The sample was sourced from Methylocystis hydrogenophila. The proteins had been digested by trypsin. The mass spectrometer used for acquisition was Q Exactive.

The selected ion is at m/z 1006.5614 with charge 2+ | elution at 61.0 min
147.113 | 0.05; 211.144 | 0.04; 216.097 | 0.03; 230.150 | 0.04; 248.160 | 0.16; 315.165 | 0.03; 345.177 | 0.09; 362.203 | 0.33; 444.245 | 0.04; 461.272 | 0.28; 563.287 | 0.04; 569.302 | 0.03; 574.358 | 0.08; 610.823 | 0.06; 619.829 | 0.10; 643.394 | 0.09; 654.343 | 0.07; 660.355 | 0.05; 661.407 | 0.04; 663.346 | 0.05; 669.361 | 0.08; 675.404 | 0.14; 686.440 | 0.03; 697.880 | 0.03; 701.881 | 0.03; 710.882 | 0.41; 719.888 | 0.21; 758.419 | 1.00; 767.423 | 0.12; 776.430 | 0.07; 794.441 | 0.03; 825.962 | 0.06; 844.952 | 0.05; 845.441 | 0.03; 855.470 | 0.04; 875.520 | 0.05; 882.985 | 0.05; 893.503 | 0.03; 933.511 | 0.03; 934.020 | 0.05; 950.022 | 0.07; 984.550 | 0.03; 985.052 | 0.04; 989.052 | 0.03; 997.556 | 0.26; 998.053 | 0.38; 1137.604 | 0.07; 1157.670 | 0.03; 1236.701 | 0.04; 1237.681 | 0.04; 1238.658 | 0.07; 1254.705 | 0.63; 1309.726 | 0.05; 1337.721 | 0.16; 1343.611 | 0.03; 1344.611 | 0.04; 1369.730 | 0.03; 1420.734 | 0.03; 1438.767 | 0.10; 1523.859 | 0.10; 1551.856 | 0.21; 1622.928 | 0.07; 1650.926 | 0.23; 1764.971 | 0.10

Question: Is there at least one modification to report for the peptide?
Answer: No modifications to list.

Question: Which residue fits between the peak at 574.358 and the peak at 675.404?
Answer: Measured gap 101.046 versus residue mass 101.048: a match to threonine (T).

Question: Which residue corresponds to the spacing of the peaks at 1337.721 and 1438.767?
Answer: Gap 101.046: threonine (T), residue mass 101.048.

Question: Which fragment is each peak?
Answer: {"y1 +K": 147.113, "y2 +T": 248.160, "y3 +N": 362.203, "y4 +V": 461.272, "y5 +I": 574.358, "y6 +T": 675.404, "y8 +TV": 875.520, "y12": 1254.705, "y13 +D": 1369.730, "y15++ +YR": 844.952, "y17++ +PI": 950.022, "b2 +LP": 211.144, "b5 +IYR": 643.394, "b6 +D": 758.419, "b7 +P": 855.470, "b10 +PGQ": 1137.604, "b10++": 569.302, "b11 +T": 1238.658, "b11++": 619.829, "b12 +V": 1337.721, "b12++": 669.361, "b13 +T": 1438.767, "b13++": 719.888, "b14 +I": 1551.856, "b14++": 776.430, "b15 +V": 1650.926, "b15++": 825.962, "b16 +N": 1764.971, "b16++": 882.985, "b17++ +T": 933.511, "y2-H2O": 230.150, "y3-NH3": 345.177, "y4-NH3": 444.245, "y12-H2O": 1236.701, "y12-NH3": 1237.681, "b11-H2O++": 610.823, "b12-H2O++": 660.355, "b13-H2O++": 710.882, "b14-H2O++": 767.423, "a12": 1309.726, "a14": 1523.859, "a15": 1622.928, "parent-H2O++": 997.556, "parent-NH3++": 998.053, "NT internal": 216.097, "VNT internal": 315.165, "b17++ M+1": 934.020}

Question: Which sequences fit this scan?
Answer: LPIYRDPPGQTVTIVNTK
Confidence in the match: 99%

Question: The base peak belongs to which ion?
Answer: m/z 758.419 is assigned as b6, that is, the first 6 residues (LPIYRD), charge 1+.

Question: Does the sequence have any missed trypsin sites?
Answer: Cleavage did not occur after R5; the total is 1.

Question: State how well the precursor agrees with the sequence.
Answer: The calculated m/z is 1006.5624, so the error is -1.0 ppm.

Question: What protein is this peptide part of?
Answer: TonB-dependent receptor (EHO51_13195, A0A3G8MAR3, Methylocystis rosea), residues 64 to 81 (shared; other genes: 1).